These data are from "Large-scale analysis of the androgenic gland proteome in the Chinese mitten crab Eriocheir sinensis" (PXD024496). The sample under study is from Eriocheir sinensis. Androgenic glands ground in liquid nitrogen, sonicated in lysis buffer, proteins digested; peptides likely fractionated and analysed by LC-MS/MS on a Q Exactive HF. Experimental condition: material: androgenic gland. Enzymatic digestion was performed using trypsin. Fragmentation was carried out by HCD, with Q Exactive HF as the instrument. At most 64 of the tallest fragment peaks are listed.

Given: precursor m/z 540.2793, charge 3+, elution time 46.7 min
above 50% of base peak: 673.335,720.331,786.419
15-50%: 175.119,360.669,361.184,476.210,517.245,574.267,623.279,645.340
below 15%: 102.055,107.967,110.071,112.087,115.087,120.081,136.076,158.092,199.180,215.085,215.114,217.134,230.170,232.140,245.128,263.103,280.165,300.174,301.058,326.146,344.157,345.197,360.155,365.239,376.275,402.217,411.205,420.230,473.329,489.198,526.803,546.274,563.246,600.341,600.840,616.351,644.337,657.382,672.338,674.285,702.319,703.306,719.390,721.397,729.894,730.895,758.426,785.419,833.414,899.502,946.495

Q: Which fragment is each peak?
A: 720.331 -> y(6)+; 673.335 -> b(5)+; 786.419 -> b(6)+; 574.267 -> b(4)+; 360.669 -> y(6)++; 361.184 -> y(3)+; 517.245 -> b(3)+; 645.340 -> a(5)+; 623.279 -> y(5)+; 476.210 -> y(4)+; 175.119 -> y(1)+; 232.140 -> y(2)+; 217.134 -> int PF-CO; 758.426 -> a(6)+; 120.081 -> imm. F; 899.502 -> b(7)+; 230.170 -> cleaved tag; 833.414 -> y(7)+; 360.155 -> int PFD; 158.092 -> y(1)-NH3+; 245.128 -> int PF; 703.306 -> y(6)-NH3+; 102.055 -> imm. E; 345.197 -> b(1)+; 946.495 -> y(8)+; 112.087 -> imm. R-NH3; 402.217 -> b(2)+; 489.198 -> int PFDE; 546.274 -> a(4)+; 344.157 -> y(3)-NH3+; 263.103 -> int FD; 702.319 -> y(6)-H2O+; 215.114 -> y(2)-NH3+

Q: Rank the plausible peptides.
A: [TMT6plex]-DGN[Deamidated]GVLIPFDEGR
Conf.: 99%
Alternative assignments: none